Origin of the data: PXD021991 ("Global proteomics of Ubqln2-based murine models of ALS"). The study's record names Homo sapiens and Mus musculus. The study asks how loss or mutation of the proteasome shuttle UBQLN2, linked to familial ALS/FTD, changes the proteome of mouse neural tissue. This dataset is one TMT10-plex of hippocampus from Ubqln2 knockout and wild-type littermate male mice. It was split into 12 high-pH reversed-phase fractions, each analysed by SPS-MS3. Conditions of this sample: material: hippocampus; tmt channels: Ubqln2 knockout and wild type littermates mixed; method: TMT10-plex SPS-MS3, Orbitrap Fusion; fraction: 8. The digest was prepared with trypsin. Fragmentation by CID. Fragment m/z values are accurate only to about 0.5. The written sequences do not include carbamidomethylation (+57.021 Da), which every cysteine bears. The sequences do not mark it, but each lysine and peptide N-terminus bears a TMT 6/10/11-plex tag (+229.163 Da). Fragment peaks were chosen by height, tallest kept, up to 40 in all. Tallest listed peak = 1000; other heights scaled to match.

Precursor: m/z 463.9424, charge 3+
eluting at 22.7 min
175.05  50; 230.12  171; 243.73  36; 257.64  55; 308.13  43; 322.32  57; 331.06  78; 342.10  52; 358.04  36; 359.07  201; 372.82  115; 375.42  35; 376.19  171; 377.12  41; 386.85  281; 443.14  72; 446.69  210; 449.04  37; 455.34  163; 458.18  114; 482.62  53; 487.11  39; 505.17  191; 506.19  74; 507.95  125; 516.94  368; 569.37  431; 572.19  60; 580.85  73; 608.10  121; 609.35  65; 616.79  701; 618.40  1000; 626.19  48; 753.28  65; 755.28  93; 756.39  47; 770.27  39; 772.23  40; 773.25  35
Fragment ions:
m/z 618.40: y3
m/z 516.94: y6 2+
m/z 386.85: b4 2+
m/z 359.07: y1-NH3
m/z 505.17: y2
m/z 376.19: y1
m/z 507.95: b6 2+ or y6-H2O 2+
m/z 458.18: precursor-H2O 3+
m/z 755.28: b4-NH3
m/z 506.19: y2 M+1
m/z 443.14: b5 2+
m/z 257.64: b2 2+
m/z 626.19: b3-NH3
m/z 756.39: b4-NH3 M+1
m/z 377.12: y1 M+1
m/z 772.23: b4
ID: QREELEK, probability 70% or ERQEIEK, probability 30%
Observed mass: 1388.805 Da